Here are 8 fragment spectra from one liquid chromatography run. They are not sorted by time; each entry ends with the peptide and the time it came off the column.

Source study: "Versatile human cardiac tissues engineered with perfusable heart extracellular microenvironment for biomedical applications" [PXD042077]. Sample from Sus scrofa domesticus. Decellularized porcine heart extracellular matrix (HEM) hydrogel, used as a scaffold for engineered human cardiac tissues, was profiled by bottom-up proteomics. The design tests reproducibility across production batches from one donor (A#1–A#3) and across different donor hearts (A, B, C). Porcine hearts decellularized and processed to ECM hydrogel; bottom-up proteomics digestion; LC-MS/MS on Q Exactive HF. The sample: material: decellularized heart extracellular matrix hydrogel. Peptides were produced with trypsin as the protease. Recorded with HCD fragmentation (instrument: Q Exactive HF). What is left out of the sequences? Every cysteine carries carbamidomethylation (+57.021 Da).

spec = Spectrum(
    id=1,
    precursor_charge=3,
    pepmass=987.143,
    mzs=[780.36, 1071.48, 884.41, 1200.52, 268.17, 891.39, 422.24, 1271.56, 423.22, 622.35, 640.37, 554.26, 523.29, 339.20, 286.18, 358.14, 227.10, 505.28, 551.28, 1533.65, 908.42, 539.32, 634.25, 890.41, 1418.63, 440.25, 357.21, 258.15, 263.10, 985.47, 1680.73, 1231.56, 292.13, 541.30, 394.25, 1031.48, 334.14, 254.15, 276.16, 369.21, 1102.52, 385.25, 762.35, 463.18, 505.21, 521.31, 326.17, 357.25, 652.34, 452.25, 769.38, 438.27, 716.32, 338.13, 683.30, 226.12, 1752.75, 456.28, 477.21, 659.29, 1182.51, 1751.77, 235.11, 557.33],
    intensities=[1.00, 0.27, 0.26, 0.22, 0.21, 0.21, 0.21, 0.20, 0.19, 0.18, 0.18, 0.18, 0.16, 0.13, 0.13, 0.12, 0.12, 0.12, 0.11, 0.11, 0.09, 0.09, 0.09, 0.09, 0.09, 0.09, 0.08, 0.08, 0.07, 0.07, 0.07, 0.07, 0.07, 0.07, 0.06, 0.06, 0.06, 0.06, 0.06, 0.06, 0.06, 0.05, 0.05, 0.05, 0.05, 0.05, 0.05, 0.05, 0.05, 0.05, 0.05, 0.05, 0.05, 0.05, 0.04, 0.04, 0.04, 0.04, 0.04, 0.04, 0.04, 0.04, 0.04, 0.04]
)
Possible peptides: {"VSVVATTPAGPVEAFDFAEYQPEMFEK": "secure"}
Identified fragments:
y6 780.36
y8 1071.48
y9 1200.52
b3-H2O 268.17
y7-NH3 891.39
internal PAGPV 422.24
y10 1271.56
y3 423.22
b7-H2O 640.37
y4 554.26
b3 286.18
internal PEM 358.14
internal PE 227.10
internal PAGPVE 551.28
y12 1533.65
y7 908.42
b6-H2O 539.32
y7-H2O 890.41
y11 1418.63
internal SVVA 357.21
y2-H2O 258.15
internal FD 263.10
y13 1680.73
internal YQ 292.13
internal AFD 334.14
internal GPV 254.15
y2 276.16
b4 385.25
y6-H2O 762.35
internal EAFD 463.18
internal PEMF 505.21
internal PVE 326.17
a4 357.25
b5-H2O 438.27
y5 683.30
internal QP 226.12
b5 456.28
y9-H2O 1182.51
y14 1751.77
internal FD-CO 235.11
b6 557.33
Eluted at 47.0 min

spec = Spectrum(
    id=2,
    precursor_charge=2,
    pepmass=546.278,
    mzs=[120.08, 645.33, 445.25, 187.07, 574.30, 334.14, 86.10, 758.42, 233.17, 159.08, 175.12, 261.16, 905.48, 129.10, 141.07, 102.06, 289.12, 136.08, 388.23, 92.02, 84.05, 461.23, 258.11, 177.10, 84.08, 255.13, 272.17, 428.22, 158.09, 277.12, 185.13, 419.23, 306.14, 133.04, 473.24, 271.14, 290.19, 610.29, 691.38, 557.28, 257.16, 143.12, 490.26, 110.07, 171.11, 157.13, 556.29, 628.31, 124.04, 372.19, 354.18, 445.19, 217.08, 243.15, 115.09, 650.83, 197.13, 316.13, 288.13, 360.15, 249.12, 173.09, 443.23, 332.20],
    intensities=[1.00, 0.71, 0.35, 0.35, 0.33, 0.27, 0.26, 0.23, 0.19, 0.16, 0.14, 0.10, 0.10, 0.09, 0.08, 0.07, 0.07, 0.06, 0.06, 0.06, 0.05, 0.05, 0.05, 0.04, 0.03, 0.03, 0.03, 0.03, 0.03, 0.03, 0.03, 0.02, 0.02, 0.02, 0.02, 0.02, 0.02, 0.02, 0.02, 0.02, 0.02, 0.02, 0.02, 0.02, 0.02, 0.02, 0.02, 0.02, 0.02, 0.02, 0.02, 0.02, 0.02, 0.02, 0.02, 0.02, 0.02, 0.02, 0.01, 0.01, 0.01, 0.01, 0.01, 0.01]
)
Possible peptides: {"GEFLAEGGGVR": "secure"}
Identified fragments:
imm. F 120.08
y7 645.33
y5 445.25
b2 187.07
y6 574.30
b3 334.14
imm. L/I 86.10
y8 758.42
internal FL-CO 233.17
a2 159.08
y1 175.12
internal FL 261.16
y9 905.48
imm. E 102.06
y4 388.23
imm. E-H2O 84.05
internal AEG 258.11
y5-NH3 428.22
y1-NH3 158.09
internal EF 277.12
internal LA 185.13
a3 306.14
internal GGGV 271.14
y2-NH3 257.16
internal LA-CO 157.13
y6-H2O 556.29
y7-NH3 628.31
b3-H2O 316.13
internal EF-CO 249.12
internal FLA 332.20
Eluted at 32.9 min

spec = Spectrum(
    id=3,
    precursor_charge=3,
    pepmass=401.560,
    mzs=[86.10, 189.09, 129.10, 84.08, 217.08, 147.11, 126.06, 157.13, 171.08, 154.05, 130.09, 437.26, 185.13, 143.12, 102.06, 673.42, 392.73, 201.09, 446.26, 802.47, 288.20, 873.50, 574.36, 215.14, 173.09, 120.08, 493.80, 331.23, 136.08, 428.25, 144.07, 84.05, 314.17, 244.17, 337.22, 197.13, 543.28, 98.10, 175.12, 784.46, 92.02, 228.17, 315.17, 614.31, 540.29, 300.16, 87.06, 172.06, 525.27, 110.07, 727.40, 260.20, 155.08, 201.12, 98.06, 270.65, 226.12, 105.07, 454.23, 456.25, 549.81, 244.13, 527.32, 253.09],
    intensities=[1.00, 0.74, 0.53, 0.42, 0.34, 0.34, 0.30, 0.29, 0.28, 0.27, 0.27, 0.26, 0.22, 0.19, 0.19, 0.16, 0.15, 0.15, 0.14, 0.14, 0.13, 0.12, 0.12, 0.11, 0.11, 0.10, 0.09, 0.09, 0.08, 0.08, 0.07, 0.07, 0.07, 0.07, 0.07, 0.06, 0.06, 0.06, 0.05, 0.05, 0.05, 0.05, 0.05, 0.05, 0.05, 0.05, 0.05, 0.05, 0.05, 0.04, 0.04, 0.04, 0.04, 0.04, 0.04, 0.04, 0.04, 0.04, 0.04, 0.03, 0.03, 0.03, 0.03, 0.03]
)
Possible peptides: {"SELAEVKDALK": "secure"}
Identified fragments:
imm. L/I 86.10
a2 189.09
y1-H2O 129.10
imm. K-NH3 84.08
b2 217.08
y1 147.11
internal LA-CO 157.13
y1-NH3 130.09
y8^2 437.26
internal LA 185.13
imm. E 102.06
y6 673.42
y7-H2O^2 392.73
internal AE 201.09
y4 446.26
y7 802.47
y8 873.50
y5 574.36
internal AE-CO 173.09
y9^2 493.80
y3 331.23
y4-H2O 428.25
imm. E-H2O 84.05
internal ELA 314.17
y6^2 337.22
y7-H2O 784.46
internal VK 228.17
internal KDA 315.17
internal AEV 300.16
y2 260.20
internal KD 244.13
Eluted at 32.5 min

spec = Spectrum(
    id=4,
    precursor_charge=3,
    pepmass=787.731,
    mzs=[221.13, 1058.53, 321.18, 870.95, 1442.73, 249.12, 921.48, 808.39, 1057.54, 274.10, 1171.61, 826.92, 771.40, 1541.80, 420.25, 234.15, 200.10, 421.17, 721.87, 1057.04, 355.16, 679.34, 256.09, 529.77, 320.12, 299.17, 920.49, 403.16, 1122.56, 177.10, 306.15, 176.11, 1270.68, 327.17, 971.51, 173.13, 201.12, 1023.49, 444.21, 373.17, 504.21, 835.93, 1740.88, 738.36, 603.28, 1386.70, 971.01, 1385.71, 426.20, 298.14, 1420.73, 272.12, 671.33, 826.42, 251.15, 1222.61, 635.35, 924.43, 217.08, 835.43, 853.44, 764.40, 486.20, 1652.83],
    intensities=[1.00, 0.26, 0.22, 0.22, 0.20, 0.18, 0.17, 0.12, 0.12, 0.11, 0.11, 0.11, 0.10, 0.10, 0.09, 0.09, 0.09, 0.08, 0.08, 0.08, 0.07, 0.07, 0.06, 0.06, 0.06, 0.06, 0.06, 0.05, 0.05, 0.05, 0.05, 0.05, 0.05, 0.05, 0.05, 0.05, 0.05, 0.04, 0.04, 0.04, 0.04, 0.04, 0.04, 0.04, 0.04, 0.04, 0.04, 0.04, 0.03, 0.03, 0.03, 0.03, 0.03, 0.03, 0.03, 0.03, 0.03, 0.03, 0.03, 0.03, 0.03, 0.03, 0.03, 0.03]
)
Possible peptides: {"TFGDTVAQVGDVLHLECVVSSK": "secure"}
Identified fragments:
a2 221.13
y9 1058.53
y3 321.18
y16^2 870.95
y13 1442.73
b2 249.12
y8 921.48
y7 808.39
y20^2 13C 1057.54
internal GDT 274.10
y10 1171.61
y15-NH3^2 826.92
y14^2 771.40
y14 1541.80
y4 420.25
y2 234.15
internal AQ 200.10
b4 421.17
y13^2 721.87
y20^2 1057.04
y6 679.34
internal GDT-H2O 256.09
y9^2 529.77
internal FGD 320.12
internal VAQ 299.17
y17^2 920.49
b4-H2O 403.16
b3 306.15
y11 1270.68
y18^2 13C 971.51
internal TV-CO 173.13
internal TV 201.12
internal GDTV 373.17
b5-H2O 504.21
y15^2 13C 835.93
y16 1740.88
b6-H2O 603.28
y18^2 971.01
y12 1385.71
internal VGD 272.12
y15-H2O^2 826.42
internal LH 251.15
internal DT 217.08
y15^2 835.43
y15-NH3 1652.83
Eluted at 44.2 min

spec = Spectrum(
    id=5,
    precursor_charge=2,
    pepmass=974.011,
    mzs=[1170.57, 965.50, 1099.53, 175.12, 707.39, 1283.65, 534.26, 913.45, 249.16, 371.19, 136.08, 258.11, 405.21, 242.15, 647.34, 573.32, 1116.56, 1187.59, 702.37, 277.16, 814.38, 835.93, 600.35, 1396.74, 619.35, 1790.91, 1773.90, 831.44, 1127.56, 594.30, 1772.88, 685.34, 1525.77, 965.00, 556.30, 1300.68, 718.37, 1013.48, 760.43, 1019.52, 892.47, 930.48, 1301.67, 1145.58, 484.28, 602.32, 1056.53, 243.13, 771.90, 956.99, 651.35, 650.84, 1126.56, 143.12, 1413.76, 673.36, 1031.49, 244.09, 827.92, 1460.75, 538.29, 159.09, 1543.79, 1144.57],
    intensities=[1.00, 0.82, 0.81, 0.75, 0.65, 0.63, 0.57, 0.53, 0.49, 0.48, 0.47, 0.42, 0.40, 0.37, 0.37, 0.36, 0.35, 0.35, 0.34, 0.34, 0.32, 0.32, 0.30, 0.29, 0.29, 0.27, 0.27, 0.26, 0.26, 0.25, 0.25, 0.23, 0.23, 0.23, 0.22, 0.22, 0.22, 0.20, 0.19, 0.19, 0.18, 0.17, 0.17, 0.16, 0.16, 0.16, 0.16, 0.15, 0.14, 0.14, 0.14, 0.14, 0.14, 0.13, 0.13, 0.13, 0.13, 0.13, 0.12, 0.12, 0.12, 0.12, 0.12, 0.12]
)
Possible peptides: {"YLQELLAWVEENQRR": "secure"}
Identified fragments:
y9-NH3 1170.57
precursor-NH3^2 965.50
y8-NH3 1099.53
y1 175.12
y11^2 707.39
y10-NH3 1283.65
b4 534.26
y7-NH3 913.45
a2 249.16
internal LQE 371.19
imm. Y 136.08
internal QE 258.11
b3 405.21
internal LQ 242.15
b5 647.34
y4 573.32
y8 1116.56
y9 1187.59
y5 702.37
b2 277.16
y6-NH3 814.38
y13^2 835.93
y11-NH3 1396.74
a5 619.35
y9^2 594.30
b14 1772.88
y5-NH3 685.34
y12-NH3 1525.77
precursor-H2O^2 965.00
y4-NH3 556.30
y10 1300.68
b6 760.43
y14^2 892.47
y7 930.48
internal LQEL 484.28
internal EL 243.13
y12^2 771.90
y10^2 13C 651.35
y10^2 650.84
y11 1413.76
internal EN 244.09
imm. W 159.09
Eluted at 44.5 min

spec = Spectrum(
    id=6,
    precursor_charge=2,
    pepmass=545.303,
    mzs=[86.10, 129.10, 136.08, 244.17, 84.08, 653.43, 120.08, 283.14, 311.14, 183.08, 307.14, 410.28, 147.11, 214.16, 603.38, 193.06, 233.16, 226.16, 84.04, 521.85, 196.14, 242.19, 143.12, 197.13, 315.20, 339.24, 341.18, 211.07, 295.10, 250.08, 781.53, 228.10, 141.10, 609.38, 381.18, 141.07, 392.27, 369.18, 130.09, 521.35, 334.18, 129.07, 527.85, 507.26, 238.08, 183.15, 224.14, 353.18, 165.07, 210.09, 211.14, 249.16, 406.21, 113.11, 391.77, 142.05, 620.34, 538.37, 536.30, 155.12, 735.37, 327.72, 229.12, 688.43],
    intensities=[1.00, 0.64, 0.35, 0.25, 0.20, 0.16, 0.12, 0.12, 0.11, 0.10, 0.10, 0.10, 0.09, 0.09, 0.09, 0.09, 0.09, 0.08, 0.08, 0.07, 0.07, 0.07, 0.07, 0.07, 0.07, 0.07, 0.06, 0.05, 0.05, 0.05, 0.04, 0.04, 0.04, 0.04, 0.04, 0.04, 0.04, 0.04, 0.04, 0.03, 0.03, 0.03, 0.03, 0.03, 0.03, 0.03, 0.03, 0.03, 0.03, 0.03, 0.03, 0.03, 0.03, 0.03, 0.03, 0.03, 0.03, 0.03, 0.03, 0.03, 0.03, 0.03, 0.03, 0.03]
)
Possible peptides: {"QILDLTVCK": "secure"}
Identified fragments:
imm. L/I 86.10
y1-H2O 129.10
imm. K-NH3 84.08
y2 307.14
y1 147.11
a2 214.16
imm. Q-NH3 84.04
y1-NH3 130.09
y4 507.26
b2-H2O 224.14
y3 406.21
y5 620.34
precursor-H2O^2 536.30
y6 735.37
Eluted at 37.0 min

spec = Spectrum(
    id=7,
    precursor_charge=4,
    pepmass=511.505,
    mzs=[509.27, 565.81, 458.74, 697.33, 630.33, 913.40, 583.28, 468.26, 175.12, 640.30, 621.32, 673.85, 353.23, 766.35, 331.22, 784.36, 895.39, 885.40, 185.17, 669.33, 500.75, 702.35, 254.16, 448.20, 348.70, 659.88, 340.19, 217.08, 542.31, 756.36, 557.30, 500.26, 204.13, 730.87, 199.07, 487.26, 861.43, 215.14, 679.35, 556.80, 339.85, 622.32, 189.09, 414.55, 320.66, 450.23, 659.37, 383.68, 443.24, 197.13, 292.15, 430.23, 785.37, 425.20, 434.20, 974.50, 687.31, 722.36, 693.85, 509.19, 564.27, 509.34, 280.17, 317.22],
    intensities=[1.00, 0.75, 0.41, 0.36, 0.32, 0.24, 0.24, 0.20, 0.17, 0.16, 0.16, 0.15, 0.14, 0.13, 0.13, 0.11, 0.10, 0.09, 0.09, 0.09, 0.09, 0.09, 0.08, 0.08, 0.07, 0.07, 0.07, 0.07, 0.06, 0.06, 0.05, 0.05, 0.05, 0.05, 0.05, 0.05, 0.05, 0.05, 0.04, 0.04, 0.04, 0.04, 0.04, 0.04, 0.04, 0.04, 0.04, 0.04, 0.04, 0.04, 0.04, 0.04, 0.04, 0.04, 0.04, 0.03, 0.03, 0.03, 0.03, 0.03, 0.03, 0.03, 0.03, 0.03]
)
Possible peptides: {"RPVDDGGSEITGYHVERR": "secure"}
Identified fragments:
y8^2 509.27
y9^2 565.81
y7^2 458.74
b7 697.33
y10^2 630.33
b9 913.40
b5 583.28
b4 468.26
y1 175.12
b6 640.30
y10-H2O^2 621.32
y11^2 673.85
b3 353.23
b8-H2O 766.35
y2 331.22
b8 784.36
b9-H2O 895.39
a9 885.40
a7 669.33
y8-NH3^2 500.75
y12^2 702.35
b2 254.16
b9-H2O^2 448.20
y5^2 348.70
y5-NH3^2 340.19
internal SE 217.08
y4-NH3 542.31
a8 756.36
y9-NH3^2 557.30
y8-H2O^2 500.26
y13^2 730.87
internal SE-H2O 199.07
internal IT 215.14
y9-H2O^2 556.80
y8^3 339.85
internal SE-CO 189.09
b6^2 320.66
b8-H2O^2 383.68
y3-NH3 443.24
internal PV 197.13
b5^2 292.15
y6^2 430.23
y12-NH3^2 693.85
b11^2 564.27
y4^2 280.17
Eluted at 27.8 min

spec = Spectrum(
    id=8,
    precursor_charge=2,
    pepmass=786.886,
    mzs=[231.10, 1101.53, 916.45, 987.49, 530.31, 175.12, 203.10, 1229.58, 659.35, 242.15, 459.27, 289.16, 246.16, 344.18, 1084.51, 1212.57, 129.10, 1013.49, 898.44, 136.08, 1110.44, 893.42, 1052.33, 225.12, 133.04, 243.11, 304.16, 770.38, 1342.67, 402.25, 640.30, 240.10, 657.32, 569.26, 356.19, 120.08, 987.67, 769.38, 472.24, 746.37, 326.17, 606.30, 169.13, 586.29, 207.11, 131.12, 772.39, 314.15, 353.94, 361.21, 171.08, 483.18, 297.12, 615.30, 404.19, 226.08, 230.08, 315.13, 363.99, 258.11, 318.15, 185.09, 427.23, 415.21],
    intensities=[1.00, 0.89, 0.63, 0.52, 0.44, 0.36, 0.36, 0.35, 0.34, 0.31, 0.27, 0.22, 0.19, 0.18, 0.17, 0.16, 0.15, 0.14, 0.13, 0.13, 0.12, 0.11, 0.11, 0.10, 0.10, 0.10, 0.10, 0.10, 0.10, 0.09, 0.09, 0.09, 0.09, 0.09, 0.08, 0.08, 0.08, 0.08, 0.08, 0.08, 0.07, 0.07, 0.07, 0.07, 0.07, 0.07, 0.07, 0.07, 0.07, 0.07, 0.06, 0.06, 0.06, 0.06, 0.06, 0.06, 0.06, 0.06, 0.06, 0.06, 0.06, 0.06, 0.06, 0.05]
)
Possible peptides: {"TELQNAEQEAGGVAR": "secure"}
Identified fragments:
b2 231.10
y11 1101.53
y9 916.45
y10 987.49
y6 530.31
y1 175.12
a2 203.10
y12 1229.58
y7 659.35
internal LQ 242.15
y5 459.27
y2 246.16
b3 344.18
y11-NH3 1084.51
y12-NH3 1212.57
y9-H2O 898.44
internal QN 243.11
y8-NH3 770.38
y13 1342.67
y4 402.25
b6-NH3 640.30
internal EQ-H2O 240.10
b6 657.32
b5-NH3 569.26
internal LQN 356.19
b4 472.24
b3-H2O 326.17
y12-H2O^2 606.30
b5 586.29
internal QNA 314.15
internal NAE-H2O 297.12
y12^2 615.30
internal NAE 315.13
internal EQ 258.11
internal LQNA 427.23
Eluted at 32.5 min